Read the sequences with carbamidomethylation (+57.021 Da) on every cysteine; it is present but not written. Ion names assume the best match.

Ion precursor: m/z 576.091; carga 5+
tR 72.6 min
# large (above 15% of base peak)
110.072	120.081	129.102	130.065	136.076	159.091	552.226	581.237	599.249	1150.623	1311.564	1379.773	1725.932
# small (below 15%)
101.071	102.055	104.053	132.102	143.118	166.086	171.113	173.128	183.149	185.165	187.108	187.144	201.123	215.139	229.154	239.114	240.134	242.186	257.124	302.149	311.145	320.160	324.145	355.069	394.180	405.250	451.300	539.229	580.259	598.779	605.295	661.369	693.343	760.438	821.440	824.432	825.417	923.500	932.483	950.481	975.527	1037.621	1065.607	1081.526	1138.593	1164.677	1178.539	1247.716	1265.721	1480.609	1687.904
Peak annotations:
* 257.124 = y2
* 394.180 = y3
* 580.259 = y4
* 693.343 = y5
* 821.440 = y6
* 950.481 = y7
* 1081.526 = y8
* 598.779 = y9 2+
* 1311.564 = y10
* 242.186 = b2
* 405.250 = b3
* 1164.677 = b10
* 1265.721 = b11
* 1379.773 = b12
* 102.055 = y1-H2O
* 239.114 = y2-H2O
* 932.483 = y7-H2O
* 1178.539 = y9-H2O
* 1480.609 = y11-NH3
* 1247.716 = b11-H2O
* 104.053 = M immonium
* 110.072 = H immonium
* 136.076 = Y immonium
* 159.091 = W immonium
Ranking:
1) LKYPIEHGIITNWDDMEKIWHHT [near certain]
Mods: none
Monoisotopic mass: 2875.4116 Da
Matched intensity: 38%
Precursor neutral mass: 2875.419 Da
Stretches of unproven order: L1-K2, P4-I10, H22-T23

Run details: organism=Mus musculus. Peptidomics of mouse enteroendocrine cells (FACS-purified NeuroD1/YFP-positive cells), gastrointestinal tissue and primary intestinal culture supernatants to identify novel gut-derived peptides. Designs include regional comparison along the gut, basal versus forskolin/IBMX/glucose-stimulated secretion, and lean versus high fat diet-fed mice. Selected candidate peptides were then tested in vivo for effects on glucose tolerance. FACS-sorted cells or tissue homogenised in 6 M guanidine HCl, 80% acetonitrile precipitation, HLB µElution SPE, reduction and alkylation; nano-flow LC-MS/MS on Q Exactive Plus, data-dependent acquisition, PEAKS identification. The spectra come from peptides that were not subjected to protease digestion.